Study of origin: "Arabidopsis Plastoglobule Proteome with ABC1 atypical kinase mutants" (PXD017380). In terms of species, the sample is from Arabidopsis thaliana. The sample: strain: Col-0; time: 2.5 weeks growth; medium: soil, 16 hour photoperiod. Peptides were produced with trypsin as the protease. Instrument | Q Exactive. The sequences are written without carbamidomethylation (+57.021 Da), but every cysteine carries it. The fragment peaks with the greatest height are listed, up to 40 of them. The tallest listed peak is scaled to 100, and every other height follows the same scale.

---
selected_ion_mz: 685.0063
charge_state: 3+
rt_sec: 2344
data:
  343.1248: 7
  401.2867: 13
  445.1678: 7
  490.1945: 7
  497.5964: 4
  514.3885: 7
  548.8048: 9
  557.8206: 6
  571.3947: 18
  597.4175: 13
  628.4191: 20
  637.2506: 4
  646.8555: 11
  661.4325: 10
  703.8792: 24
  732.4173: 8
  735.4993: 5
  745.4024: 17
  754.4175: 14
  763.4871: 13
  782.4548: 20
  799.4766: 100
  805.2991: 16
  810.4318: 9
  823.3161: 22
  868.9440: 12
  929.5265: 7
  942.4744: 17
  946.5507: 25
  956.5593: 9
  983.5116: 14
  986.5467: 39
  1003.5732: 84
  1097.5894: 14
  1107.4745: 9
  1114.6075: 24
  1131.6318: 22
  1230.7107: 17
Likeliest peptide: SGDTFEGEVQGFNGGGLLIR
Confidence: probable, 90%
Also possible: none
Modified residues: none | Formula: C89H137N25O31 | Backbone bonds with an ion: 9 of 19 | Precursor neutral mass: 2051.997 Da | Residues whose order the peaks leave open: S1-E6, G7-E8, N13-G14, G16-L17, L18-R20
Identified fragments:
  343.1248 b4-H2O
  401.2867 y3
  490.1945 b5-H2O
  571.3947 y5
  628.4191 y6
  637.2506 b6
  782.4548 y8-NH3
  799.4766 y8
  805.2991 b8-H2O
  823.3161 b8
  929.5265 y9-NH3
  946.5507 y9
  986.5467 y10-NH3
  1003.5732 y10
  1107.4745 b11
  1114.6075 y11-NH3
  1131.6318 y11
  1230.7107 y12